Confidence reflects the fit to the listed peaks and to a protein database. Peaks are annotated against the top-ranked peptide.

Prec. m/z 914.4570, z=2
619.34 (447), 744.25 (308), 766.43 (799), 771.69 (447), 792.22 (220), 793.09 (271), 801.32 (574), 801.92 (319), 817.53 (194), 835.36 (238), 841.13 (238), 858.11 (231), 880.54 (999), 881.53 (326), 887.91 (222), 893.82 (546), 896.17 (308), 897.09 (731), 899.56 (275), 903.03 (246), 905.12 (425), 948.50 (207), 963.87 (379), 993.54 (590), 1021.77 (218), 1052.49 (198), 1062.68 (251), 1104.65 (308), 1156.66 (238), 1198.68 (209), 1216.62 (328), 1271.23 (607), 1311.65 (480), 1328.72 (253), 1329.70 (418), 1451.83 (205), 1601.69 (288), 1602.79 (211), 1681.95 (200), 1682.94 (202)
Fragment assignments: 619.34 (y(6)), 766.43 (y(7)), 880.54 (y(8)), 993.54 (y(9)), 1156.66 (y(10)), 1328.72 (y(12)), 744.25 (y(14)^2), 1601.69 (y(15)), 801.32 (y(15)^2), 858.11 (y(16)^2), 835.36 (b(8)), 948.50 (b(9)), 1062.68 (b(10)), 1451.83 (b(14)), 1681.95 (b(16)), 817.53 (b(8)-18), 905.12 (parent-18^2), 881.53 (y(8) isotope), 1602.79 (y(15) isotope), 1682.94 (b(16) isotope)
Putative peptide: IIDGTGDYLNFGGQVMK
Certainty: good, 90%
Competing matches: -
Modified residues: none | Elemental formula: C81H126N20O26S | Explained intensity: 51% | Bonds covered: 11 of 16 | Measured neutral mass: 1826.899 Da | Residues the ladder does not order: G4-T5, G6-D7, G12-Q14, V15-M16

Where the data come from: The study covers Bathymodiolus thermophilus and Bathymodiolus azoricus. Recorded for this sample: material: gill tissue. The digest was prepared with trypsin. Low-resolution MS/MS; allow 0.5 m/z on fragment masses.